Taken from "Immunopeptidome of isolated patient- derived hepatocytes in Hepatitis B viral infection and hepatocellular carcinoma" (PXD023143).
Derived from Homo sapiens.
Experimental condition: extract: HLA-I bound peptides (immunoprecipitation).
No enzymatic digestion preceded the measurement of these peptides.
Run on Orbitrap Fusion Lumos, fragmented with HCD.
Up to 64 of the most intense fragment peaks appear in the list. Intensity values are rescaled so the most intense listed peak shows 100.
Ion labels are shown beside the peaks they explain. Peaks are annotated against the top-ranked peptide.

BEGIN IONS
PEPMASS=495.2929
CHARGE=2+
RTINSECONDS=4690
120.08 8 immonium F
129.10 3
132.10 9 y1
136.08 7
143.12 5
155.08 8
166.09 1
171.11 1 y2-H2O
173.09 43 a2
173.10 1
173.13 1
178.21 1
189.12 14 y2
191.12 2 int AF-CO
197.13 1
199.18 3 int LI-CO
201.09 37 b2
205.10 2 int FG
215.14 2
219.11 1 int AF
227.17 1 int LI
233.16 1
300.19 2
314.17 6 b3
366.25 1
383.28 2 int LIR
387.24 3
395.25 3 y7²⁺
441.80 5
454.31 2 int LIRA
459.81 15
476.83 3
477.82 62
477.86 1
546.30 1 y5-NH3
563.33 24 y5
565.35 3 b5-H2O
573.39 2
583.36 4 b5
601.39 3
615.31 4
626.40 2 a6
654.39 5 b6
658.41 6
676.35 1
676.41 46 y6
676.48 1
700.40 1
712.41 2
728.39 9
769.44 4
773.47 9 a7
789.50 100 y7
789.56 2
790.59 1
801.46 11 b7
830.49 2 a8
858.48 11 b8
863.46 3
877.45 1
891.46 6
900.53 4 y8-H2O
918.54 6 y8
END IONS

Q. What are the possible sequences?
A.
#1 AELIRAFGL (confidence 0.99)

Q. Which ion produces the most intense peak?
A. The peak at m/z 789.50 is assigned to y7, which represents the last 7 residues (LIRAFGL), charge 1+.

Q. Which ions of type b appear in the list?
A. b2, b3, b5, b6, b7 and b8.

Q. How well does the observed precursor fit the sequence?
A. m/z calculated: 495.2926. Resulting error: +0.7 ppm.

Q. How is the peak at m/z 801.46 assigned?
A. The signal at m/z 801.46 corresponds to b7, namely the first 7 residues (AELIRAF), charge 1+.